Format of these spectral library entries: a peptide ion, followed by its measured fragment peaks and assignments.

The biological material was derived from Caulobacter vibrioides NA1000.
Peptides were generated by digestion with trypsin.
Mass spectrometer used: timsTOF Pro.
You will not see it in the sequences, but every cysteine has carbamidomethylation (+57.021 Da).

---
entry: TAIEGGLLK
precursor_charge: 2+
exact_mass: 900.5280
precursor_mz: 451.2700
mz_values: [243.130, 244.093, 260.196, 261.205, 265.131, 276.100, 293.121, 311.168, 326.207, 328.898, 329.182, 331.185, 357.177, 373.276, 375.168, 380.261, 386.207, 392.852, 395.203, 397.246, 414.240, 422.204, 425.237, 425.265, 428.216, 430.210, 437.205, 442.273, 446.201, 455.228, 470.259, 487.319, 499.266, 502.239, 527.266, 531.291, 532.286, 542.239, 550.283, 552.283, 555.353, 556.284, 557.321, 583.347, 598.354, 607.329, 613.314, 616.367, 626.352, 641.375, 689.360, 694.412, 703.397, 710.365, 711.437, 714.353, 715.415, 729.451, 739.450, 755.425, 756.396, 765.404, 774.358, 800.490]
intensity_values: [5, 7, 6, 4, 3, 3, 3, 4, 6, 4, 12, 4, 15, 7, 4, 3, 3, 3, 3, 3, 3, 3, 6, 4, 4, 3, 4, 4, 4, 4, 13, 13, 3, 4, 3, 3, 9, 3, 7, 10, 6, 4, 3, 3, 25, 3, 3, 63, 3, 4, 4, 3, 3, 3, 4, 5, 11, 100, 3, 3, 3, 3, 3, 24]
ann: [null, "internal EGG", "y2", null, null, null, null, null, null, null, null, null, "internal IEGG", "y3", null, null, null, null, null, null, null, null, null, null, null, null, null, "precursor-H2O^2", null, null, null, "y5", null, null, null, null, null, null, null, null, null, null, null, null, "y6-H2O", null, null, "y6", null, null, null, null, null, null, "y7-H2O", null, null, "y7", null, "b8", null, null, null, "y8"]
Confidence: 99%

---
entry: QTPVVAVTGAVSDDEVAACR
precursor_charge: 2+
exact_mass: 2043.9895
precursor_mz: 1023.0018
mz_values: [293.127, 327.160, 335.148, 367.175, 367.231, 371.235, 381.201, 399.205, 406.190, 409.209, 426.240, 444.206, 477.224, 480.282, 507.289, 508.278, 509.297, 522.220, 525.310, 559.293, 567.349, 576.296, 578.333, 579.313, 596.339, 677.397, 678.378, 695.414, 696.408, 705.345, 736.413, 769.488, 779.430, 780.433, 796.457, 800.428, 814.915, 820.354, 844.928, 847.923, 859.861, 884.611, 908.972, 924.523, 935.386, 965.464, 992.971, 1007.420, 1011.006, 1014.005, 1025.519, 1093.591, 1121.483, 1192.538, 1350.586, 1350.612, 1351.611, 1449.666, 1520.709, 1815.891, 2020.093, 2026.992, 2027.005, 2045.006]
intensity_values: [2, 2, 4, 2, 4, 3, 1, 1, 4, 3, 2, 2, 4, 3, 7, 3, 2, 2, 7, 1, 3, 3, 3, 10, 12, 2, 5, 4, 4, 3, 1, 2, 1, 1, 8, 1, 1, 2, 2, 1, 1, 1, 1, 3, 5, 2, 1, 2, 4, 9, 2, 2, 4, 4, 3, 2, 3, 4, 2, 30, 6, 19, 13, 100]
ann: [null, "b3", "y2", null, null, null, null, null, "y3", "b4-NH3", "b4", null, "y4", null, "b5-H2O", "b5-NH3", null, null, "b5", null, "internal PVVAVT", "y5", "b6-H2O", "b6-NH3", "b6", "b7-H2O", "b7-NH3", "b7", null, "y6", null, null, "b8-NH3", "b8-NH3 isotope", "b8", null, null, "y7", null, null, null, null, null, "b10", "y8", null, null, null, null, "precursor-H2O^2", null, "b12-NH3", "y10", "y11", "y13", null, null, "y14", "y15", "y18", null, null, null, "precursor"]
Confidence: 99%